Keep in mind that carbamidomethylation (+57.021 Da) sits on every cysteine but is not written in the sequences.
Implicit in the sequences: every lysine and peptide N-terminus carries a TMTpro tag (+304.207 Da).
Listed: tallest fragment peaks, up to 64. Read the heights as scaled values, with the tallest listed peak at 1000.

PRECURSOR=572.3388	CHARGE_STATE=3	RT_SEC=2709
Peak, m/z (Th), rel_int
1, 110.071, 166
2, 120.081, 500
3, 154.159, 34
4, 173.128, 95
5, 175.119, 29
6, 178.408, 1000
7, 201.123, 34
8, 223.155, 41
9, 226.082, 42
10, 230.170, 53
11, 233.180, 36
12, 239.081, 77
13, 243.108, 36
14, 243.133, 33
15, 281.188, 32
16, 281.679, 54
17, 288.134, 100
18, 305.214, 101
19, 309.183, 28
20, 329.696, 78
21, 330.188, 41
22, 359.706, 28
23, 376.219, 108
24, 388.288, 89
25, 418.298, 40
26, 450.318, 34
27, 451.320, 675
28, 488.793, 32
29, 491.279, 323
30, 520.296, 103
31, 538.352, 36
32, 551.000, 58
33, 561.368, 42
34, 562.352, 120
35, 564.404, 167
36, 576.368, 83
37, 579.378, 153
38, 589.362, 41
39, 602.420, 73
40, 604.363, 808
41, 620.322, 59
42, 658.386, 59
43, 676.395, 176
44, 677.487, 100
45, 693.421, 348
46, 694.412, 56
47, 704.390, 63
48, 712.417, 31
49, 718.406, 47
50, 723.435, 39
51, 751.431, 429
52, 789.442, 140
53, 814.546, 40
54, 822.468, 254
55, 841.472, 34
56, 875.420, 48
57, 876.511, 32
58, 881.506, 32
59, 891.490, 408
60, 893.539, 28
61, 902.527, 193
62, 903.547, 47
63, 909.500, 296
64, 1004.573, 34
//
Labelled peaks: 120.081 [immonium F], 173.128 [int SI-CO], 201.123 [int SI], 243.108 [int NQ], 243.133 [int EI], 281.679 [y2-NH3++], 305.214 [cleaved tag], 451.320 [y1+], 491.279 [b2+], 561.368 [y2-H2O+], 562.352 [y2-NH3+], 576.368 [a3+], 579.378 [y2+], 604.363 [b3+], 676.395 [y3-NH3+], 693.421 [y3+], 723.435 [a4+], 751.431 [b4+], 822.468 [b5+], 876.511 [y5-NH3+], 881.506 [a6+], 891.490 [b6-H2O+], 893.539 [y5+], 909.500 [b6+], 1004.573 [b7-H2O+]
Putative IDs:
- GEIFASINQK 99%
Chemical formula: C65[13C]14H129N15[15N]4O22
Monoisotopic mass: 1713.9911 Da
Error: +2.0 ppm
Intensity explained: 60%
Cleavages seen: 8 of 9
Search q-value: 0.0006
Source protein: COP9 signalosome complex subunit 3 (COPS3, Q9UNS2)
Protein's organism: Homo sapiens
Neutral mass: 1713.995 Da
Order not fixed by the main ion series: G1-E2

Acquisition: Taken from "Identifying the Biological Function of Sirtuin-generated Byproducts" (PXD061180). The sample was obtained from Homo sapiens. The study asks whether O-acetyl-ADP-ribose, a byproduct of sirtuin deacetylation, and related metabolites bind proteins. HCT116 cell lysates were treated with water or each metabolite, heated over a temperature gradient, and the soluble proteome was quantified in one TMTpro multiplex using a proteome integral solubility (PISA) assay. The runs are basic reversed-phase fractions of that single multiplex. The sample: strain: HCT116; material: cell lysate; extract: soluble fraction after 48-58 °C heat gradient; multiplexed treatments: water control, O-acetyl-ADP-ribose, ADP-ribose, nicotinamide, NAD, AMP (1 mM each). Protease for the digest: trypsin. The instrument was Orbitrap Fusion Lumos, and the fragmentation method was HCD.